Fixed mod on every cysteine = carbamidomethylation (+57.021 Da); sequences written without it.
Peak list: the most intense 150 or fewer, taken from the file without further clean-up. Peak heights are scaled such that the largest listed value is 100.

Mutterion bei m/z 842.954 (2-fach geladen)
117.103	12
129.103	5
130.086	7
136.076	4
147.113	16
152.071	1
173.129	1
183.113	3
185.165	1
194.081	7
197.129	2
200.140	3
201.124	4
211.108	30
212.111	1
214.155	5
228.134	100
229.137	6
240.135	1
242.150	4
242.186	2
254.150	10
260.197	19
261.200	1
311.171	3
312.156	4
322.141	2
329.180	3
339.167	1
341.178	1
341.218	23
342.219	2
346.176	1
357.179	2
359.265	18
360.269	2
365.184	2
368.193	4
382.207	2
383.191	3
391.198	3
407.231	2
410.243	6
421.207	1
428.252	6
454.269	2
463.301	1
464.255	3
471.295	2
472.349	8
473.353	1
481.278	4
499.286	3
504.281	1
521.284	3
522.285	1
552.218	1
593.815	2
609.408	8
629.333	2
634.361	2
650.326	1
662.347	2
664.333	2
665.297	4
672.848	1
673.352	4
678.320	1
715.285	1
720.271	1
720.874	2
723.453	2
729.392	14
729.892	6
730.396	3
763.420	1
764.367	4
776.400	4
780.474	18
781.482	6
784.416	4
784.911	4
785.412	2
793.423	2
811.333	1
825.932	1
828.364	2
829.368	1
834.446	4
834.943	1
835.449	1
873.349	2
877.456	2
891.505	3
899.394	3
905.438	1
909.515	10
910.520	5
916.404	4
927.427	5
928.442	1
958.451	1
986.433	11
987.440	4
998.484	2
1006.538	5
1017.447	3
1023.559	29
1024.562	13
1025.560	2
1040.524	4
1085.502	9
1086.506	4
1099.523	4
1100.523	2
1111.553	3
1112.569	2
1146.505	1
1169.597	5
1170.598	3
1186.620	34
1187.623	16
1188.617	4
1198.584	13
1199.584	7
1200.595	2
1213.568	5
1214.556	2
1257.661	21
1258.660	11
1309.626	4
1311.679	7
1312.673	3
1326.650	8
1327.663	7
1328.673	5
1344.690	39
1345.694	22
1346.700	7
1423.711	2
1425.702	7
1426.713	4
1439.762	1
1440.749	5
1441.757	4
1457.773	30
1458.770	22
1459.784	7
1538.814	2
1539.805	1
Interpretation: VQLSAYNEGNHIVIK (prob. 99%)
Formula: C75H121N21O23 | Calculated mass: 1683.8944 Da | Explained intensity: 78% | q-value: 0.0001 | Source protein: Sensor histidine kinase CheAY (cheAY, O25153) | Taxon: Helicobacter pylori | Neutral mass: 1683.893 Da | Order not shown by the fragments: none
Annotation:
147.113: y1
260.197: y2
359.265: y3
472.349: y4
609.408: y5
723.453: y6
780.474: y7
909.515: y8
1023.559: y9
1186.620: y10
593.815: y10++
1257.661: y11
629.333: y11++
1344.690: y12
672.848: y12++
1457.773: y13
729.392: y13++
793.423: y14++
228.134: b2
341.218: b3
428.252: b4
499.286: b5
662.347: b6
776.400: b7
905.438: b8
1213.568: b11
1326.650: b12
1425.702: b13
129.103: y1-H2O
130.086: y1-NH3
242.186: y2-H2O
891.505: y8-H2O
1006.538: y9-NH3
1169.597: y10-NH3
664.333: y12-NH3++
1439.762: y13-H2O
1440.749: y13-NH3
720.874: y13-NH3++
784.416: y14-H2O++
784.911: y14-NH3++
211.108: b2-NH3
410.243: b4-H2O
481.278: b5-H2O
1309.626: b12-NH3
200.140: a2
471.295: a5
634.361: a6
834.446: parent-NH3++
173.129: int. LS-CO
183.113: int. LS-H2O
201.124: int. LS
214.155: int. QL-CO
242.150: int. QL
311.171: int. QLS-H2O
322.141: int. SAY
329.180: int. QLS
463.301: int. HIVI
136.076: Y immonium
212.111: b2-NH3 iso1
229.137: b2 iso1
261.200: y2 iso1
342.219: b3 iso1
360.269: y3 iso1
473.353: y4 iso1
729.892: y13++ iso1
730.396: y13++ iso2
781.482: y7 iso1
785.412: y14-NH3++ iso1
834.943: parent-NH3++ iso1
835.449: parent-NH3++ iso2
910.520: y8 iso1
1024.562: y9 iso1
1025.560: y9 iso2
1170.598: y10-NH3 iso1
1187.623: y10 iso1
1188.617: y10 iso2
1258.660: y11 iso1
1327.663: b12 iso1
1328.673: b12 iso2
1345.694: y12 iso1
1346.700: y12 iso2
1426.713: b13 iso1
1441.757: y13-NH3 iso1
1458.770: y13 iso1
1459.784: y13 iso2

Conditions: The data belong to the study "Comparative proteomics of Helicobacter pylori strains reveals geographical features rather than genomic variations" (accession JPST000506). The protease used was trypsin.